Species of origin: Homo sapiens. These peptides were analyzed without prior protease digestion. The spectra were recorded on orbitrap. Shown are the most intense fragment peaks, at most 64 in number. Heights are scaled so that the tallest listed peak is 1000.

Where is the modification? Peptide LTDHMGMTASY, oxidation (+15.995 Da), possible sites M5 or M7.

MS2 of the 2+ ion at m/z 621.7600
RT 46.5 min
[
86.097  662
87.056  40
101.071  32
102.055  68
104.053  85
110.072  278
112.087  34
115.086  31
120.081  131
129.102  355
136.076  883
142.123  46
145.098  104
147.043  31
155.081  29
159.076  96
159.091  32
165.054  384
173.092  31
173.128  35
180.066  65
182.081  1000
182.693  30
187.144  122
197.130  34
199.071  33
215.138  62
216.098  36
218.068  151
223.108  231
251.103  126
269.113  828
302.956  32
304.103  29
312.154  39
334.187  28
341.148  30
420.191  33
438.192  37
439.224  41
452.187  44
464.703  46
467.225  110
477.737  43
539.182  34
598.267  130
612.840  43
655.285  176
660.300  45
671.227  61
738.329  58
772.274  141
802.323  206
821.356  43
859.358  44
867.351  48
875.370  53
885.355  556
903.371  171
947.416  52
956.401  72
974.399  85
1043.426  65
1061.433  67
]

It sits on M7: LTDHMGM[Oxidation]TASY. Compatible with b5 at 598.267 and b6 at 655.285: M7. Not compatible: M5.

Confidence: secure, 98%
Marked peaks: y1 = 182.081, immonium Y = 136.076, y2 = 269.113, immonium L/I = 86.097, b8-H2O = 885.355, immonium H = 110.072, b7 = 802.323, b6 = 655.285, b8 = 903.371, b5 = 598.267, y2-H2O = 251.103, a2 = 187.144, b4 = 467.225, int TA-CO = 145.098, int AS = 159.076, immonium M = 104.053, b9 = 974.399, b9-H2O = 956.401, b10 = 1061.433, b10-H2O = 1043.426, b2 = 215.138, a8 = 875.370, b8++ = 452.187, b3-H2O = 312.154, b2-H2O = 197.130, int TA = 173.092, int TA-H2O = 155.081